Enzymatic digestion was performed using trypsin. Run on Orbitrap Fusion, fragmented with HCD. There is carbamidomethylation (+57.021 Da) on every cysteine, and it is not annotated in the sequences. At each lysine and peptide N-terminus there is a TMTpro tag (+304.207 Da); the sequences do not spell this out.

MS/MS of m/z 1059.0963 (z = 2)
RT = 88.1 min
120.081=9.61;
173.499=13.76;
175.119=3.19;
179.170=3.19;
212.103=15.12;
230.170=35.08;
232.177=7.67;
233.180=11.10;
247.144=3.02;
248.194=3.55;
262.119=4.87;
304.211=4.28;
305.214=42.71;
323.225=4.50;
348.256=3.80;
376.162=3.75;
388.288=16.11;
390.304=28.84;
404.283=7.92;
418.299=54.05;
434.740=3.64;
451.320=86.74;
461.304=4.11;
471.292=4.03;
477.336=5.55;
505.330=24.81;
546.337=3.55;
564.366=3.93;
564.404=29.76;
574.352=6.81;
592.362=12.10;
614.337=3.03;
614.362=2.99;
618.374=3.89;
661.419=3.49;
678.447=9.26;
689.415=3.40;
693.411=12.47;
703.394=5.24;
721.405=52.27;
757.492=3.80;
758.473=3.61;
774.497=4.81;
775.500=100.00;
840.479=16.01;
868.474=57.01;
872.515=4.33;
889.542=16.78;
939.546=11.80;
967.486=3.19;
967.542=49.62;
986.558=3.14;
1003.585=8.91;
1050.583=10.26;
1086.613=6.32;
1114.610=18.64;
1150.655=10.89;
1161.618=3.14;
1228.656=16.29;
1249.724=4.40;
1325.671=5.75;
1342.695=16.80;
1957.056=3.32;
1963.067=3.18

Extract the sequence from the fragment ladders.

The neutral mass is 2116.178 Da for the 2+ precursor at m/z 1059.0963.

y series from the C-terminal end, starting value H2O + H+ (19.018):
y1 451.320: +432.302 = K(+304.21)
y2 564.404: +113.084 = L/I
y3 678.447: +114.043 = N
y4 775.500: +97.053 = P
y5 889.542: +114.042 = N
y6 1003.585: +114.043 = N
y7 1150.655: +147.070 = F
y8 1249.724: +99.069 = V
Remaining mass between the last y ion and MH+: 867.46 = a gap that this step does not resolve

b series (read from the N-terminus; start 1.007, a proton):
b1 418.299: +417.292 = L/I with the terminal +304.21
b2 505.330: +87.031 = S
b3 592.362: +87.032 = S
b4 721.405: +129.043 = E
b5 868.474: +147.069 = F
b6 967.542: +99.068 = V
b7 1114.610: +147.068 = F
b8 1228.656: +114.046 = N
b9 1342.695: +114.039 = N

The matching sequence is LSSEFVFNNPNIK, which has a calculated mass of 2116.181 Da. The masses do not tell L from I, so that choice is not read from the ladders.

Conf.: 99%
Ions assigned: 451.320: y1, 564.404: y2, 678.447: y3, 775.500: y4, 889.542: y5, 1003.585: y6, 1150.655: y7, 1249.724: y8, 418.299: b1, 505.330: b2, 592.362: b3, 721.405: b4, 868.474: b5, 967.542: b6, 1114.610: b7, 1228.656: b8, 1342.695: b9, 661.419: y3-NH3, 757.492: y4-H2O, 758.473: y4-NH3, 872.515: y5-NH3, 986.558: y6-NH3, 574.352: b3-H2O, 703.394: b4-H2O, 1325.671: b9-NH3, 390.304: a1, 477.336: a2, 564.366: a3, 693.411: a4, 840.479: a5, 939.546: a6, 1086.613: a7, 1050.583: prec-NH3++, 212.103: int(NP), 247.144: int(FV), 262.119: int(FN), 376.162: int(FNN), 120.081: Imm-F, 305.214: cleaved tag